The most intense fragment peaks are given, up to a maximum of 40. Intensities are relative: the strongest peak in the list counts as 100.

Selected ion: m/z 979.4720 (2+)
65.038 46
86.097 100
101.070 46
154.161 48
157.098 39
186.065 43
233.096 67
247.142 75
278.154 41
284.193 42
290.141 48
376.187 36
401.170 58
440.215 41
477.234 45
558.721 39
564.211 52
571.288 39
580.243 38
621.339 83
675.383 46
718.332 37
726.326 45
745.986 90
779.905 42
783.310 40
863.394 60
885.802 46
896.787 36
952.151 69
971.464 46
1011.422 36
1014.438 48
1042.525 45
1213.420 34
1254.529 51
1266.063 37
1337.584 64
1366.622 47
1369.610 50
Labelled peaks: 278.154 y2 | 621.339 y5 | 971.464 y8 | 157.098 b2 | 401.170 b4 | 1337.584 b12 | 477.234 y8-18^2 | 86.097 immonium L/I
Putative peptide: GVDELLC(+57.02)ISVNDPFVMK plus a sodium ion in place of a proton (+21.982 Da), site not determined
Certainty: 0.30
Observed mass: 1956.929 Da

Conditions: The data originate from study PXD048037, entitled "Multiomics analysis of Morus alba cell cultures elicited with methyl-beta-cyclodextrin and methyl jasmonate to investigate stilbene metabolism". Sample organism: Morus alba. Proteolysis was carried out with trypsin. For these measurements the instrument was 6550 iFunnel Q-TOF LC/MS and fragmentation was done by CID.